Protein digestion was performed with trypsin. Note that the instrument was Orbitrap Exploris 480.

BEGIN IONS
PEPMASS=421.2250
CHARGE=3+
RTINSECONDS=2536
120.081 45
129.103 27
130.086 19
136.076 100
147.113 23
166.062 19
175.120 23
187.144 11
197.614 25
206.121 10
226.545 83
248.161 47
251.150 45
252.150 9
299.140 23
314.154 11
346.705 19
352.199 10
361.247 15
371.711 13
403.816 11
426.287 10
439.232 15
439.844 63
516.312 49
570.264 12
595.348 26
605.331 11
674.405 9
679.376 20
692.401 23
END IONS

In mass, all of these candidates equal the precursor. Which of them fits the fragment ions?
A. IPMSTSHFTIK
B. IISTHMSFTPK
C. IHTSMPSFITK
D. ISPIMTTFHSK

Answer: C
How many b and y ions does each candidate match? 2 for A, 1 for B, 9 for C and 1 for D.

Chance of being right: 99%
Interpreted peaks: y1 147.113, y2 248.161, y3 361.247, y5 595.348, y6 692.401, y6(2+) 346.705, b2 251.150, b3 352.199, b4 439.232, y1-H2O 129.103, y1-NH3 130.086, immonium F 120.081